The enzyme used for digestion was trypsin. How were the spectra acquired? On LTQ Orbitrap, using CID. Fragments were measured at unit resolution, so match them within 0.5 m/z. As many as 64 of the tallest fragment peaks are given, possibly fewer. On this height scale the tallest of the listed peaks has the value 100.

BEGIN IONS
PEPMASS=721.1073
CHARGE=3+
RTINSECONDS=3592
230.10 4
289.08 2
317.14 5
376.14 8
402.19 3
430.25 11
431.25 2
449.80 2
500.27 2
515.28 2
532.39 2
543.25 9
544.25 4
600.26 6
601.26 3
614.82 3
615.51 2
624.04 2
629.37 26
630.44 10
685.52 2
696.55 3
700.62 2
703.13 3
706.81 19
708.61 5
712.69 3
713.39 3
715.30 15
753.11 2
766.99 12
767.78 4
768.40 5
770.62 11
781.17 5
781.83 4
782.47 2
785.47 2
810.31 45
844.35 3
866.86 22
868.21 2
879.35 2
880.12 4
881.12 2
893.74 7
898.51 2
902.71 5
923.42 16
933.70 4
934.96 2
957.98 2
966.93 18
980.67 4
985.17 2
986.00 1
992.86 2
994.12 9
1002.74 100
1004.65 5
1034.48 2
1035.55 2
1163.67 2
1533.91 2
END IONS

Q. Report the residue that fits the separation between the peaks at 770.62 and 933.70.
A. gap=163.08; residue=tyrosine (Y); residue mass=163.06

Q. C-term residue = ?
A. K, lysine.

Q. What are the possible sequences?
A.
- (+229.16)-SLIGLGYTQTLRPGVK(+229.16) 99%

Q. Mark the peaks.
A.
317.14 → b1
376.14 → y1
402.19 → a2
430.25 → b2
431.25 → b2 iso1
543.25 → b3
544.25 → b3 iso1
600.26 → b4
601.26 → b4 iso1
614.82 → y9 2+
629.37 → y4
630.44 → y4 iso1
696.55 → y10 2+
713.39 → b5
715.30 → prec-H2O 3+
766.99 → b12 2+
768.40 → y5-NH3
770.62 → b6
810.31 → y13 2+
866.86 → y14 2+
893.74 → b15 2+
898.51 → y6
923.42 → y15 2+
933.70 → b7
1034.48 → b8
1035.55 → b8 iso1